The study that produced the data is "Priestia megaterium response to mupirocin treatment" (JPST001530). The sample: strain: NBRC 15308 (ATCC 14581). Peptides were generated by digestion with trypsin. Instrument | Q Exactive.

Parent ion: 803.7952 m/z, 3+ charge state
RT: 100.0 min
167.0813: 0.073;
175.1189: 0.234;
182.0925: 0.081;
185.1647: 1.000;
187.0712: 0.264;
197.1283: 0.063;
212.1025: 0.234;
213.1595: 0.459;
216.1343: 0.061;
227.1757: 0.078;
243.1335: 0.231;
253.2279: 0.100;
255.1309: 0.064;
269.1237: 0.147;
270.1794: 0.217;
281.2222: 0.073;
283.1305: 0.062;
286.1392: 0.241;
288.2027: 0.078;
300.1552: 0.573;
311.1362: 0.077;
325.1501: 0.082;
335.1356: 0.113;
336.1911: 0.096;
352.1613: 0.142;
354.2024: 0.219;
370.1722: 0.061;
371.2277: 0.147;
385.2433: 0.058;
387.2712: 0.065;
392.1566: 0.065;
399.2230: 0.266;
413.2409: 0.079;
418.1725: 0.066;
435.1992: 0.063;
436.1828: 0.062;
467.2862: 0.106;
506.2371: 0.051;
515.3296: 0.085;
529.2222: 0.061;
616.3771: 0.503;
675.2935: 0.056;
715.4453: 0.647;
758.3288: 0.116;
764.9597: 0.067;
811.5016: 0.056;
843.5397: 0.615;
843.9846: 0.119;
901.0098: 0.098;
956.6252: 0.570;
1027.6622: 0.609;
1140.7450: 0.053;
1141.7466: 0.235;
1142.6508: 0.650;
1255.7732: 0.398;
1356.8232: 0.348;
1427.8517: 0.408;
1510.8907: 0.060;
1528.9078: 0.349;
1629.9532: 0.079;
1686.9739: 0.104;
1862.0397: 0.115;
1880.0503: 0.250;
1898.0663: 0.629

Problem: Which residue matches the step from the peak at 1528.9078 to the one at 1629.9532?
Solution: The gap amounts to 101.0454; the matching residue is threonine (T) at residue mass 101.0477.

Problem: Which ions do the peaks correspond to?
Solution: 185.16 a_2; 715.45 y_6; 1898.07 y_18; 843.54 y_7; 1027.66 y_9; 300.16 GEL internal; 956.63 y_8; 616.38 y_5; 213.16 b_2; 1427.85 y_13; 1255.77 y_11; 1528.91 y_14; 1356.82 y_12; 399.22 b_4; 187.07 GE internal; 1880.05 y_18-H2O; 286.14 VGE internal; 175.12 y_1; 212.10 PN internal; 243.13 EL internal; 270.18 b_3; 371.23 a_4; 269.12 PNG internal; 843.98 y_16++; 1686.97 y_16; 901.01 y_17++; 515.33 y_4; 413.24 DLAL internal; 1629.95 y_15; 288.20 y_2; 764.96 y_14++; 387.27 y_3; 370.17 PNGT internal; 1510.89 y_14-H2O; 1140.75 y_10

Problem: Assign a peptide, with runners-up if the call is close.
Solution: LVGELPNGTTATDLALKVTQVLR
Assignment confidence: very high, 99%
Not ruled out: n/a

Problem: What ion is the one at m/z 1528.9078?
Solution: m/z 1528.9078 is labelled y_14, which refers to the last 14 residues (TATDLALKVTQVLR), charge 1+.

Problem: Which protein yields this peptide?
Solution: Aconitate hydratase (acnA, A0A0B6AKJ4), residues 255 to 277.